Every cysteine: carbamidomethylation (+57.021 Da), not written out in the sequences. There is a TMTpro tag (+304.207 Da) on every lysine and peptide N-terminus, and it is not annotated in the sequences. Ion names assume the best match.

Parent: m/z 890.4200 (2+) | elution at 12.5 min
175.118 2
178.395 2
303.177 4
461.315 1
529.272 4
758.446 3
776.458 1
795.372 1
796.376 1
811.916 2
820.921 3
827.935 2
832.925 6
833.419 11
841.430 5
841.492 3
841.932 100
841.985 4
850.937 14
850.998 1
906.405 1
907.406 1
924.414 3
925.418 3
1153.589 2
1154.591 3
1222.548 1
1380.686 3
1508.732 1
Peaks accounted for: 175.118 (y(1)), 303.177 (y(2)), 529.272 (y(4)), 795.372 (y(6)), 924.414 (y(7)), 461.315 (b(1)), 906.405 (y(7)-18), 758.446 (b(4)-98), 1153.589 (b(7)-98), 841.430 (precursor-98^2), 907.406 (y(7)-18+i), 925.418 (y(7)+i)
Peptide: RLS[+79.9663]DEHEPEQR (90%)
Modifications: phosphorylation on S3
Precursor mass error: -1.1 ppm
Bond coverage: 6 of 10
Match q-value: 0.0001
Protein match: Lariat debranching enzyme (DBR1, Q9UK59)
Protein positions: 512-522
Species: Homo sapiens
Order not fixed by the main ion series: L2-D4, H6-E7, P8-E9

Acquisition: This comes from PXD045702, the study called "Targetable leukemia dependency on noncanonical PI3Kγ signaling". Species of origin: Homo sapiens. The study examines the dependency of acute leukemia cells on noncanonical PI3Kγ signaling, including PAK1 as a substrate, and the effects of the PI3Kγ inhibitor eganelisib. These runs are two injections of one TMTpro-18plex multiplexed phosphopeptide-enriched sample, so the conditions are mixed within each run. Sample details: extract: phosphopeptide enrichment (Fe-NTA). Protein digestion was performed with trypsin. Spectra were recorded on Orbitrap Fusion Lumos using HCD fragmentation.